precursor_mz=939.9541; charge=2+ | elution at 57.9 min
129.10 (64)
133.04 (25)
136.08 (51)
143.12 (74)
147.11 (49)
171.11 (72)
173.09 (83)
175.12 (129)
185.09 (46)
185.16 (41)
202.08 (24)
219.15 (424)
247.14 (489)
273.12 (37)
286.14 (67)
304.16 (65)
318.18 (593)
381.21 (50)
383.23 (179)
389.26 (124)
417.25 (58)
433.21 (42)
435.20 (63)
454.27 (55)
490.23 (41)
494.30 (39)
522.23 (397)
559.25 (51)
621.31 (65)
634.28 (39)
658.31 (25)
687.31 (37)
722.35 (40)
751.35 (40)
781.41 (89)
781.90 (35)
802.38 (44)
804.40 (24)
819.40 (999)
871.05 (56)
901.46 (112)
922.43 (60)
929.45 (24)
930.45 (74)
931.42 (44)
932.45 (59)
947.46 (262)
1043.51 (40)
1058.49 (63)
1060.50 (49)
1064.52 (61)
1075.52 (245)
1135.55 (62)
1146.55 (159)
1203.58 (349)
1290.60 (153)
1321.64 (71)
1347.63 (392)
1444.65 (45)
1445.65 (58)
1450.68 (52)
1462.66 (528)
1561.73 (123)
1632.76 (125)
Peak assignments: 175.12: y1 | 304.16: y2 | 435.20: y3 | 522.23: y4 | 621.31: y5 | 722.35: y6 | 819.40: y7 | 947.46: y8 | 1075.52: y9 | 1146.55: y10 | 1203.58: y11 | 1290.60: y12 | 1347.63: y13 | 1462.66: y14 | 1561.73: y15 | 1632.76: y16 | 247.14: b2 | 318.18: b3 | 417.25: b4 | 804.40: b9 | 932.45: b10 | 1060.50: b11 | 802.38: y7-NH3 | 929.45: y8-H2O | 1058.49: y9-NH3 | 1444.65: y14-H2O | 658.31: b7-H2O | 219.15: a2 | 389.26: a4 | 143.12: internal-VA-CO | 171.11: internal-VA | 202.08: internal-GSG | 273.12: internal-GSGA | 286.14: internal-AVD | 1445.65: y14-H2O isotope
First choice: FVAVDGSGAQQPTVSMER - near certain
Modifications: none | Calculated monoisotopic mass: 1877.8942 Da | Precursor error: -0.3 ppm | Cleavages seen: 16 of 17 | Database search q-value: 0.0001 | Species: Giardia intestinalis | Stretches of unproven order: F1-V2

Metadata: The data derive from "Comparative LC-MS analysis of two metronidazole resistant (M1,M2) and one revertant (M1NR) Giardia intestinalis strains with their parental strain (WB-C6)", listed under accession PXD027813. The origin of the sample is Giardia lamblia ATCC 50803. The sample: material: trophozoite cells; medium: TYI-S-33; strain: WB-C6; genotype: parental, metronidazole sensitive. Enzyme: trypsin. The instrument was Q Exactive Plus, and the fragmentation method was HCD.